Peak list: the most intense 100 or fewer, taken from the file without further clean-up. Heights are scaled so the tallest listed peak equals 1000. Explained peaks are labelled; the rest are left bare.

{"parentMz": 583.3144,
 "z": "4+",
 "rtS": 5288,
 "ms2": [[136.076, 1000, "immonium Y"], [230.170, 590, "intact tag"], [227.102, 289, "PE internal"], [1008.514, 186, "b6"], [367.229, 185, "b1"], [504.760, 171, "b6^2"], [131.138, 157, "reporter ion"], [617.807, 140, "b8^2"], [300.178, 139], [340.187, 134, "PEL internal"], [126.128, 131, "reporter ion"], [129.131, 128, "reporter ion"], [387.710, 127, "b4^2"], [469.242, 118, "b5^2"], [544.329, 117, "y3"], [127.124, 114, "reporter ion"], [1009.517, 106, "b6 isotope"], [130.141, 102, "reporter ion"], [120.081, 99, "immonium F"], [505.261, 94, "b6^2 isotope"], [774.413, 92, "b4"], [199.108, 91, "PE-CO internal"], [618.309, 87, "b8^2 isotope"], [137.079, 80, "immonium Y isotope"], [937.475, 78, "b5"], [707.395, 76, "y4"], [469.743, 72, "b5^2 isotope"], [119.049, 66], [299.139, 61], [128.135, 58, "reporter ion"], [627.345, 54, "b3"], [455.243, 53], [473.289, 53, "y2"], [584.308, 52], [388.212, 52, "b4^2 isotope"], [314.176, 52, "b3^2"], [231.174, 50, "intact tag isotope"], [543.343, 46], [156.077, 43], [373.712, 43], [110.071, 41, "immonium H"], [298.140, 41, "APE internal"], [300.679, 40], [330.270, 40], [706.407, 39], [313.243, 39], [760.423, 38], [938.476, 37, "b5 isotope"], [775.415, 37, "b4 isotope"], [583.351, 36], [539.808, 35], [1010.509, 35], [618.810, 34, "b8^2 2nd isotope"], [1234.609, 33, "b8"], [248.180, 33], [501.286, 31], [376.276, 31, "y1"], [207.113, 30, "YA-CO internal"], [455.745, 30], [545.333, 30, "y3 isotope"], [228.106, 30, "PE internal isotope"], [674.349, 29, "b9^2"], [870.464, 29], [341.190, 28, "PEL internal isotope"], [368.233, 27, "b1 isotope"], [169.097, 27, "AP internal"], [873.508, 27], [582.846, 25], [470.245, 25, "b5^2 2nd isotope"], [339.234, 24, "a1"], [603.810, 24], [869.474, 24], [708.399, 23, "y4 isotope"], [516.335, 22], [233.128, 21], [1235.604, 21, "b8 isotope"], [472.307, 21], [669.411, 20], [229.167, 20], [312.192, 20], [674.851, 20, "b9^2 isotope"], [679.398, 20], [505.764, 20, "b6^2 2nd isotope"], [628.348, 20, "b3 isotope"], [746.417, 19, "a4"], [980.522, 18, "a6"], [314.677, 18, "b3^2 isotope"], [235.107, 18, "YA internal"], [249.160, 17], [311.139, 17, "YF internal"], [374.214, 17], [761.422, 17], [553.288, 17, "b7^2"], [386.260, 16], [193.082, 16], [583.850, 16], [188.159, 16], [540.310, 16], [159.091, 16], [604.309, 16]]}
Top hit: (tmt)-HPYFYAPELLYYAN(-nh3)K(tmt) (0.75)

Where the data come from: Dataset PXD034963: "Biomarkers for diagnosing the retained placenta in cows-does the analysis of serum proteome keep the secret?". Organism of origin: Bos taurus. Sample details: material: serum; time: 12-24 h after calving; mixed groups: retained placenta and physiologic puerperium samples plus pooled internal standard. Peptides were generated by digestion with trypsin. Instrument for these spectra: Q Exactive.